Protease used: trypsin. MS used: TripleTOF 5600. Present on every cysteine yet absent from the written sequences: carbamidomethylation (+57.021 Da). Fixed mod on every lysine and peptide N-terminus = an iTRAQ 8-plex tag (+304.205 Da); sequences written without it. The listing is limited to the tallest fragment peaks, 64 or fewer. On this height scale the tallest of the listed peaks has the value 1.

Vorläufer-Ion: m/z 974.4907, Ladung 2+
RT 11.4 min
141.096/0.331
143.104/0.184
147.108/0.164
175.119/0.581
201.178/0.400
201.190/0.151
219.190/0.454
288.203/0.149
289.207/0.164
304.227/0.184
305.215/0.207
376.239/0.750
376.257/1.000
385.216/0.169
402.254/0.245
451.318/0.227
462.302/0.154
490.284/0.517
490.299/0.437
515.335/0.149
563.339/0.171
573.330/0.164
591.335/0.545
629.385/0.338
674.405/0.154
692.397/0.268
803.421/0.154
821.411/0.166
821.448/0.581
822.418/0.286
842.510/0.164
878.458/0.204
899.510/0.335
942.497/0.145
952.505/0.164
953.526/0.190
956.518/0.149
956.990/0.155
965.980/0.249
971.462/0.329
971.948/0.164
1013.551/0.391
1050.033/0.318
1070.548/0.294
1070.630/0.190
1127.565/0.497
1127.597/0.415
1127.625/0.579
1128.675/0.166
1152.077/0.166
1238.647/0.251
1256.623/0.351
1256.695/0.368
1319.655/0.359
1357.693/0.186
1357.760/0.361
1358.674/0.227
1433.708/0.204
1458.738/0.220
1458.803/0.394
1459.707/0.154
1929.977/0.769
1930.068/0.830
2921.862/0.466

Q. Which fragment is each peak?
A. 175.119: y1, 288.203: y2, 402.254: y3, 515.335: y4, 629.385: y5, 899.510: y9, 956.518: y10, 1013.551: y11, 1127.597: y13, 1256.623: y14, 1357.693: y15, 1458.738: y16, 376.257: b1, 490.299: b2, 591.335: b3, 692.397: b4, 821.448: b5, 878.458: b6, 1319.655: b13, 1433.708: b14, 385.216: y3-NH3, 1238.647: y14-H2O, 573.330: b3-H2O, 803.421: b5-H2O, 462.302: a2, 563.339: a3, 965.980: parent-NH3++, 305.215: tag ion

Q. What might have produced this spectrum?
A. ANTTEGGGGGGGVNINIR
Probability correct: 0.99

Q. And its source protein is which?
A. Ubiquitin domain-containing protein (Ahy_Scaffold1g107194, A0A444WUT7), residues 12 to 29.

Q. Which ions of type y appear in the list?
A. y1, y2, y3, y4, y5, y9, y10, y11, y13, y14, y15 and y16.

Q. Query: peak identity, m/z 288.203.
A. The ion y2 accounts for m/z 288.203: the last 2 residues (IR), charge 1+.

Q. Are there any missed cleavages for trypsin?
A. Zero.